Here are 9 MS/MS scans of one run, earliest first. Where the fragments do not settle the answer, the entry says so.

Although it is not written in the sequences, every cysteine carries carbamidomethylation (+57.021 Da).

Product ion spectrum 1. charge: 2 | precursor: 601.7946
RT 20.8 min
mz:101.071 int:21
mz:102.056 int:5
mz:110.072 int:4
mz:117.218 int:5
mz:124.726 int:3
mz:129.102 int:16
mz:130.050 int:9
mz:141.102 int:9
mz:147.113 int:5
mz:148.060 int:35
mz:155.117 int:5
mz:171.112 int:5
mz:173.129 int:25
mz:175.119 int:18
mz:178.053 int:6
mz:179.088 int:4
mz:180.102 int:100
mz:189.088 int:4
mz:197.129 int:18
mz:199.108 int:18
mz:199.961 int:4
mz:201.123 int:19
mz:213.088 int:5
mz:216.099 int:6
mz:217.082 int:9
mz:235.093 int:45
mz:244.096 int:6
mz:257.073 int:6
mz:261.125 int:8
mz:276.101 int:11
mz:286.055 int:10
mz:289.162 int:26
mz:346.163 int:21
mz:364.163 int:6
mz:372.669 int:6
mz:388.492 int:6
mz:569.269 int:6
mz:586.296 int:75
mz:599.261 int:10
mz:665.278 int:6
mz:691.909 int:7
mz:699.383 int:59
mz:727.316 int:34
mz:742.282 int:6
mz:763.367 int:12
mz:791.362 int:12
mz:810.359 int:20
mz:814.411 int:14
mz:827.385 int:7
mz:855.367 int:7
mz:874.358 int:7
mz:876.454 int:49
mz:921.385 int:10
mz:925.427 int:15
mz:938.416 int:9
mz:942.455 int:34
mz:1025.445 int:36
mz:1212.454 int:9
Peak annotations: 175.119 (y1 +R) | 289.162 (y2 +N) | 586.296 (y5 +PAE) | 699.383 (y6 +L) | 814.411 (y7 +D) | 942.455 (y8 +Q) | 261.125 (b2 +LM[Oxidation]) | 569.269 (y5-NH3) | 925.427 (y8-NH3) | 197.129 (b2-CH4SO) | 101.071 (Imm-Q) | 102.056 (Imm-E)
Candidates, best first:
1. LM[Oxidation]QDLPAENR (near certain, 99%)

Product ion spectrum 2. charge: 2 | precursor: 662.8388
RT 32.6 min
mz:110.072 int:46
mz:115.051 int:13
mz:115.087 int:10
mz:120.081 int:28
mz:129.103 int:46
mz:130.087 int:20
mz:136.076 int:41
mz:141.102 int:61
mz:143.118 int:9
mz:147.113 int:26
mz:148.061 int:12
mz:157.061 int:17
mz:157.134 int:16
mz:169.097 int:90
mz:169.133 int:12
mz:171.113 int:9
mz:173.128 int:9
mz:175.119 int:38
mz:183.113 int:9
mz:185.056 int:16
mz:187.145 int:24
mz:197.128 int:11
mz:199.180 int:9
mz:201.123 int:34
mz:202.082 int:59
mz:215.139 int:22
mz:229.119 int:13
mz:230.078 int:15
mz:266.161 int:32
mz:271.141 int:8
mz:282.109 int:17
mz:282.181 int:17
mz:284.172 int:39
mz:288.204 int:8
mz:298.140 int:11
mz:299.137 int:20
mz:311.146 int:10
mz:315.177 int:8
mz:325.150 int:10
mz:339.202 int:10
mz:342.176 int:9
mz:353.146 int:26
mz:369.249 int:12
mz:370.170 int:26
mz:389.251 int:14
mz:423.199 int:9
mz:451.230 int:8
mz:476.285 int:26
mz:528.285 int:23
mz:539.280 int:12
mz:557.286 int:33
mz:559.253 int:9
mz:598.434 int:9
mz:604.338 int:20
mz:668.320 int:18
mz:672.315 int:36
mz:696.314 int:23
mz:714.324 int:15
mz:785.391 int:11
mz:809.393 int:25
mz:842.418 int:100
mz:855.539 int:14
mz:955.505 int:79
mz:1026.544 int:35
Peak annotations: 147.113 (y1 +K) | 284.172 (y2 +H) | 557.286 (y4 +CL) | 672.315 (y5 +D) | 785.391 (y6 +I) | 842.418 (y7 +G) | 955.505 (y8 +L) | 1026.544 (y9 +A) | 202.082 (b2 +SN) | 299.137 (b3 +P) | 370.170 (b4 +A) | 129.103 (y1-H2O) | 130.087 (y1-NH3) | 266.161 (y2-H2O) | 539.280 (y4-H2O) | 185.056 (b2-NH3) | 282.109 (b3-NH3) | 353.146 (b4-NH3) | 271.141 (a3) | 342.176 (a4) | 282.181 (int. PAL) | 339.202 (int. PALG) | 110.072 (Imm-H)
Candidates, best first:
1. SNPALGIDCLHK (near certain, 99%)

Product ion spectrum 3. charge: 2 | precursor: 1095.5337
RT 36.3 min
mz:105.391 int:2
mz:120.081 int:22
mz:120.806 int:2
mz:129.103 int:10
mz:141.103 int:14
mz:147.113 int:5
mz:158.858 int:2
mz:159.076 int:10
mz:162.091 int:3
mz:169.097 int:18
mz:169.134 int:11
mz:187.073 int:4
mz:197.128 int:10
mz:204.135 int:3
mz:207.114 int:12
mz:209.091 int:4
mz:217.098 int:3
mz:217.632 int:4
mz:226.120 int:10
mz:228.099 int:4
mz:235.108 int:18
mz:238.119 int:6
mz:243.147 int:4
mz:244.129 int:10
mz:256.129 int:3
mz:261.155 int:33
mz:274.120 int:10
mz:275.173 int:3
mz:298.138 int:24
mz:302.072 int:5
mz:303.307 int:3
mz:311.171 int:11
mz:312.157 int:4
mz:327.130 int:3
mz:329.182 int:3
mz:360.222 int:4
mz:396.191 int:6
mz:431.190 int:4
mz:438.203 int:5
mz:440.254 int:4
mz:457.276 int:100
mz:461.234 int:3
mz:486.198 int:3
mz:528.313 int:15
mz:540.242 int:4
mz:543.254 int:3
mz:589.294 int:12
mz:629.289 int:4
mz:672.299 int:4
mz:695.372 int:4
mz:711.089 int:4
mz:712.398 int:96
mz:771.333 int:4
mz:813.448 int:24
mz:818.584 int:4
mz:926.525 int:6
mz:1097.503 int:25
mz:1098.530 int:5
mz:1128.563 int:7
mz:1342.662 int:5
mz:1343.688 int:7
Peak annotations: 147.113 (y1 +K) | 261.155 (y2 +N) | 360.222 (y3 +V) | 457.276 (y4 +P) | 528.313 (y5 +A) | 712.398 (y7 +PS) | 813.448 (y8 +T) | 926.525 (y9 +L) | 1342.662 (y13) | 235.108 (b2 +FS) | 129.103 (y1-H2O) | 243.147 (y2-H2O) | 244.129 (y2-NH3) | 440.254 (y4-NH3) | 695.372 (y7-NH3) | 217.098 (b2-H2O) | 274.120 (b3-H2O) | 543.254 (b6-H2O) | 672.299 (b7-H2O) | 207.114 (a2) | 141.103 (int. PA-CO) | 159.076 (int. GT) | 169.097 (int. PA) | 169.134 (int. PV-CO) | 187.073 (int. EG) | 197.128 (int. PV) | 238.119 (int. GTP-H2O) | 256.129 (int. GTP) | 298.138 (int. PAE) | 311.171 (int. PVN) | 120.081 (Imm-F)
Candidates, best first:
1. FSGTPAEGTGEETLTPSAPVNK (very likely, 90%)

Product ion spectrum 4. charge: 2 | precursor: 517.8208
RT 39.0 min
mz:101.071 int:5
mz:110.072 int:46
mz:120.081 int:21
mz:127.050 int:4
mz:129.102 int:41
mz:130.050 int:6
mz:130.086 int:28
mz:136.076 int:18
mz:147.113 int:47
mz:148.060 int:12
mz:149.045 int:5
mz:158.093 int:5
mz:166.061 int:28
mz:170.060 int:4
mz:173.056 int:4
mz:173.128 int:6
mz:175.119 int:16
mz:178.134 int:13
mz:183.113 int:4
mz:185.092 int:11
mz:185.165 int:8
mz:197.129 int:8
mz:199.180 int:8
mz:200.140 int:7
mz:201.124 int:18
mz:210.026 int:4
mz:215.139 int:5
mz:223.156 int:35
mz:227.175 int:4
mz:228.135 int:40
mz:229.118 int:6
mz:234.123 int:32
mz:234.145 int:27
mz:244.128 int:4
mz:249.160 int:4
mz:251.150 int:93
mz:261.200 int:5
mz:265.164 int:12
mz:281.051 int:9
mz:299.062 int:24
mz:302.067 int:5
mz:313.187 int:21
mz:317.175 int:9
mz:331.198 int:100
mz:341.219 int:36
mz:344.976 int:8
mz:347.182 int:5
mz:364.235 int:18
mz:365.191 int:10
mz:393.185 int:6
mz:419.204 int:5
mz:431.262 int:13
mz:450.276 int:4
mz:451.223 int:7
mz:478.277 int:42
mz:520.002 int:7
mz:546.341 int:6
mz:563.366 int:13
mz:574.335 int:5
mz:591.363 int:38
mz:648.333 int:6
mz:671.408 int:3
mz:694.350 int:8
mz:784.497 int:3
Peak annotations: 147.113 (y1 +K) | 234.145 (y2 +S) | 331.198 (y3 +P) | 671.408 (y6 +NLI) | 784.497 (y7 +I) | 251.150 (b2 +LH) | 364.235 (b3 +I) | 478.277 (b4 +N) | 591.363 (b5 +L) | 129.102 (y1-H2O) | 130.086 (y1-NH3) | 313.187 (y3-H2O) | 574.335 (b5-NH3) | 223.156 (a2) | 563.366 (a5) | 185.092 (int. PS) | 199.180 (int. LI-CO) | 200.140 (int. IN-CO) | 227.175 (int. LI) | 228.135 (int. IN) | 341.219 (int. INL) | 365.191 (int. HIN) | 110.072 (Imm-H)
Candidates, best first:
1. LHINLIPSK (near certain, 99%)

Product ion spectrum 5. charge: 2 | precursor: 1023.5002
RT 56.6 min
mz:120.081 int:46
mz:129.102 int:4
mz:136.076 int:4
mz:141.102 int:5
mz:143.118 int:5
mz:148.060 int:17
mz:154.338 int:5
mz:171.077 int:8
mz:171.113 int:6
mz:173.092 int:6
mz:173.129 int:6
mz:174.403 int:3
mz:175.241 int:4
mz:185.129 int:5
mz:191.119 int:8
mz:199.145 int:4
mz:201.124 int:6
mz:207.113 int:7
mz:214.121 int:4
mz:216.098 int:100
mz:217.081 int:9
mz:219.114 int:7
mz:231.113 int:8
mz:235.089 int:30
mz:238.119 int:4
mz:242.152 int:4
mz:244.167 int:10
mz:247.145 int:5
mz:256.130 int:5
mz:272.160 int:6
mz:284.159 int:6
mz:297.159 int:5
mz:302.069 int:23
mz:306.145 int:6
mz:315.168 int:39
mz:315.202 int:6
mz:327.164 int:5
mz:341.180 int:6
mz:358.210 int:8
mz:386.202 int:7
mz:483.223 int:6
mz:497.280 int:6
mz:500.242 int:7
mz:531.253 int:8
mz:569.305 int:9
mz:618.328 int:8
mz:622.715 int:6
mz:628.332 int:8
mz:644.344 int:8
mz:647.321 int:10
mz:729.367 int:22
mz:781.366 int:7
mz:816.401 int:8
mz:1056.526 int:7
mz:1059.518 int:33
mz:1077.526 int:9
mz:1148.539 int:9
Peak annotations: 148.060 (y1 +E) | 235.089 (y2 +S) | 216.098 (b2 +TN) | 315.168 (b3 +V) | 386.202 (b4 +A) | 500.242 (b5 +N) | 647.321 (b6 +F) | 217.081 (y2-H2O) | 297.159 (b3-H2O) | 483.223 (b5-NH3) | 358.210 (a4) | 143.118 (int. VA-CO) | 171.113 (int. VA) | 173.129 (int. SI-CO) | 185.129 (int. IA) | 191.119 (int. AF-CO) | 201.124 (int. SI) | 219.114 (int. AF) | 272.160 (int. SIA) | 306.145 (int. AFS) | 120.081 (Imm-F)
Candidates, best first:
1. TNVANFPGHSGPITSIAFSE (very likely, 90%)

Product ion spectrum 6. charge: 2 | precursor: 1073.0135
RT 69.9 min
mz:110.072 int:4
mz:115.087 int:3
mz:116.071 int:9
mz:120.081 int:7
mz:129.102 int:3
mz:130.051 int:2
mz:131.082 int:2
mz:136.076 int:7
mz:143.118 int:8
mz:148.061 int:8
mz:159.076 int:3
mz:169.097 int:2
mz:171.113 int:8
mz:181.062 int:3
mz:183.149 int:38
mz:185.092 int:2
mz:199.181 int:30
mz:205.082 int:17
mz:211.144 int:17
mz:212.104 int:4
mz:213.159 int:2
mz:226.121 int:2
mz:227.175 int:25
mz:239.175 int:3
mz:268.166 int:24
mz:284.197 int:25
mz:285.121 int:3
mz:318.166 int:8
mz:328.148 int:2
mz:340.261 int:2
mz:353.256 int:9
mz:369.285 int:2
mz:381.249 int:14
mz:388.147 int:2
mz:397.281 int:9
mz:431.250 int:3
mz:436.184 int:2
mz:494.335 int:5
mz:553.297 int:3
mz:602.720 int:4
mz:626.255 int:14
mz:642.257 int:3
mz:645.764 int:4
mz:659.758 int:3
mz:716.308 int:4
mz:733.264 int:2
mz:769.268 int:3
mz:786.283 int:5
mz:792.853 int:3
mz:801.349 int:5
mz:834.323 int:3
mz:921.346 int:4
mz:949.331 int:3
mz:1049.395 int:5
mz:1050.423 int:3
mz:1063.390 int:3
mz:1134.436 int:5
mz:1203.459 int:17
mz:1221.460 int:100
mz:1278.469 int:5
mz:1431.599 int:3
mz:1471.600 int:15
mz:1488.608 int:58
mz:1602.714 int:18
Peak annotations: 148.061 (y1 +E) | 205.082 (y2 +G) | 318.166 (y3 +L) | 431.250 (y4 +L) | 159.076 (b2 +SA) | 436.184 (b4 +NY) | 733.264 (b6 +CH) | 834.323 (b7 +T) | 921.346 (b8 +S) | 1049.395 (b9 +Q) | 1221.460 (b11 +GD) | 659.758 (b12^2 +P) | 1431.599 (b13 +I) | 716.308 (b13^2) | 1488.608 (b14 +G) | 801.349 (b15^2 +L) | 130.051 (y1-H2O) | 1203.459 (b11-H2O) | 602.720 (b11-NH3^2) | 1471.600 (b14-NH3) | 792.853 (b15-NH3^2) | 131.082 (a2) | 143.118 (int. IG-CO) | 171.113 (int. IG) | 183.149 (int. PI-CO) | 199.181 (int. LI-CO) | 211.144 (int. PI) | 227.175 (int. LI) | 268.166 (int. PIG) | 284.197 (int. IGL) | 340.261 (int. LIL) | 381.249 (int. PIGL) | 388.147 (int. SQGD) | 397.281 (int. IGLI) | 494.335 (int. PIGLI) | 110.072 (Imm-H) | 136.076 (Imm-Y)
Candidates, best first:
1. SANYCHTSQGDPIGLILLGE (near certain, 99%)

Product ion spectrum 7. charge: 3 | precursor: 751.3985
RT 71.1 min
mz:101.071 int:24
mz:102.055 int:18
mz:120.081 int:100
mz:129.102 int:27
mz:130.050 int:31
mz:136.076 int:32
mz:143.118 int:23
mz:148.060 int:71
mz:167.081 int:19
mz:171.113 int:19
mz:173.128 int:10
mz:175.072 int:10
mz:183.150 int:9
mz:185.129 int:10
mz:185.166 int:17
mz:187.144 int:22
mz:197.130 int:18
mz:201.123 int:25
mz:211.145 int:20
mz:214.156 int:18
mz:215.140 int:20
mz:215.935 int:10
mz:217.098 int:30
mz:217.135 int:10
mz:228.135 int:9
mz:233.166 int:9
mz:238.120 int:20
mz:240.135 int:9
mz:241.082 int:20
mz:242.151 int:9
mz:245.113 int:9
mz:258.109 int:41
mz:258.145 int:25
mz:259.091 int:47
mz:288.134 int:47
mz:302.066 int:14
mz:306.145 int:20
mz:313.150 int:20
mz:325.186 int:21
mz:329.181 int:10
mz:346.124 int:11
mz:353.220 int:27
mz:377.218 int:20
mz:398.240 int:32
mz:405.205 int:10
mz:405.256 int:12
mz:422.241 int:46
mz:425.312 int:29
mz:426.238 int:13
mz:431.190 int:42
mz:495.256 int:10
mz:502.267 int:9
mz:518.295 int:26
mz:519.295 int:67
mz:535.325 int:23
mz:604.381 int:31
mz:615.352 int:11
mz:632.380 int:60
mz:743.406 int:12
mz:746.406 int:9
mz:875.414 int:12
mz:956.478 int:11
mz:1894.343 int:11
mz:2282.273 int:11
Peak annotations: 148.060 (y1 +E) | 875.414 (y9) | 306.145 (b3 +FSA) | 518.295 (b5 +VL) | 746.406 (b7 +VE) | 130.050 (y1-H2O) | 258.109 (y2-H2O) | 259.091 (y2-NH3) | 346.124 (y3-NH3) | 217.098 (b2-H2O) | 288.134 (b3-H2O) | 240.135 (int. SAV-H2O) | 242.151 (int. AGL) | 258.145 (int. SAV) | 313.150 (int. PSAG) | 325.186 (int. PLN) | 329.181 (int. SAGL) | 422.241 (int. PPLN) | 426.238 (int. PSAGL) | 519.295 (int. PPPLN) | 535.325 (int. PPLNL) | 632.380 (int. PPPLNL) | 101.071 (Imm-Q) | 102.055 (Imm-E) | 120.081 (Imm-F)
Candidates, best first:
1. FSAVLVEPPPLNLPSAGLSSQE (toss-up, 60%)
2. other (toss-up, 40%)

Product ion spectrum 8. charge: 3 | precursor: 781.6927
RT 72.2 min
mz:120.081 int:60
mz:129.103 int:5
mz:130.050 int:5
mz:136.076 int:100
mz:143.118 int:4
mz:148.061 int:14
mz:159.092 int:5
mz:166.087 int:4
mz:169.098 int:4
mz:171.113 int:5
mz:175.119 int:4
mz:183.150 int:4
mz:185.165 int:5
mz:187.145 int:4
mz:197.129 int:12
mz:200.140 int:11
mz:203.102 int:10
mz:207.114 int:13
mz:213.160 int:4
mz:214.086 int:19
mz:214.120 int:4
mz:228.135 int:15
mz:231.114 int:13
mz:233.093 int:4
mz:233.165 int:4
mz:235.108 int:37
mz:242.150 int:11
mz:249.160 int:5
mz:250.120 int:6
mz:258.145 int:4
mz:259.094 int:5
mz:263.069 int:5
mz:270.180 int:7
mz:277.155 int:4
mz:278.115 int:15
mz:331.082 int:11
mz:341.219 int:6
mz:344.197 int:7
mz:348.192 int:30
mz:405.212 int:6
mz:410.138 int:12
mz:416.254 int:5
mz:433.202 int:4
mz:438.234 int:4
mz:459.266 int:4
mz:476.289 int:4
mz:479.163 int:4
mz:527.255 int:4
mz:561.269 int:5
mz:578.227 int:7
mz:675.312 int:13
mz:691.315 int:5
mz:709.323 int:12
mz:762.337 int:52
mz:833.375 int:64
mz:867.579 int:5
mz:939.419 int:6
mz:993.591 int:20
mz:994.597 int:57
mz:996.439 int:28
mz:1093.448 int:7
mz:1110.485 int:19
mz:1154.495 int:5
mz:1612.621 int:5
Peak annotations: 148.061 (y1 +E) | 433.202 (y3 +RE) | 561.269 (y4 +Q) | 675.312 (y5 +N) | 762.337 (y6 +S) | 833.375 (y7 +A) | 996.439 (y8 +Y) | 1110.485 (y9 +N) | 410.138 (b3 +FM[Oxidation]D) | 709.323 (b6 +SVI) | 130.050 (y1-H2O) | 259.094 (y2-H2O) | 1093.448 (y9-NH3) | 231.114 (b2-CH4SO) | 479.163 (b4-H2O) | 578.227 (b5-H2O) | 691.315 (b6-H2O) | 939.419 (b8-H2O) | 185.165 (int. VI-CO) | 207.114 (int. YA-CO) | 213.160 (int. VI) | 235.108 (int. YA) | 249.160 (int. LY-CO) | 250.120 (int. YN-CO) | 263.069 (int. M[Oxidation]D) | 277.155 (int. LY) | 278.115 (int. YN) | 120.081 (Imm-F) | 136.076 (Imm-Y)
Candidates, best first:
1. FM[Oxidation]DSVIFTLYNYASNQREE (near certain, 99%)

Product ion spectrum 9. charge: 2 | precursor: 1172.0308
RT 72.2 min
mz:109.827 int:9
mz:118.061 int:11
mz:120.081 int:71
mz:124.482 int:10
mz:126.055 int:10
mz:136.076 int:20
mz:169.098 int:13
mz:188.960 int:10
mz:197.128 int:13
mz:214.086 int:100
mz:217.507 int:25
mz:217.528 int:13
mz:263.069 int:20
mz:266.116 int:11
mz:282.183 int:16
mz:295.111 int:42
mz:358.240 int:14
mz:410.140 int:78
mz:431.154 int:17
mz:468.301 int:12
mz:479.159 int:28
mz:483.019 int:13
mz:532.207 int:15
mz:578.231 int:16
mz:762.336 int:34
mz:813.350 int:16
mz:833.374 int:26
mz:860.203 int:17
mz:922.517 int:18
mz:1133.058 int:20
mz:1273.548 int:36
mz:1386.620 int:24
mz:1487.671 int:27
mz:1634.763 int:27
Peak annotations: 762.336 (y6) | 833.374 (y7 +A) | 1273.548 (y10 +YNY) | 1386.620 (y11 +L) | 1487.671 (y12 +T) | 1634.763 (y13 +F) | 295.111 (b2 +FM[Oxidation]) | 410.140 (b3 +D) | 479.159 (b4-H2O) | 578.231 (b5-H2O) | 263.069 (int. M[Oxidation]D) | 120.081 (Imm-F) | 136.076 (Imm-Y)
Candidates, best first:
1. FM[Oxidation]DSVIFTLYNYASNQREE (very likely, 90%)

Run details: The sample was obtained from Mus musculus. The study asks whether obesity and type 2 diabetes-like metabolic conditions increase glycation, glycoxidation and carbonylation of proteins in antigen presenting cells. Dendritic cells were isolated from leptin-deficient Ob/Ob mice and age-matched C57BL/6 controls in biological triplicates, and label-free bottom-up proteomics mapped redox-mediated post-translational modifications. Protease: trypsin. Instrument for these spectra: Q Exactive HF.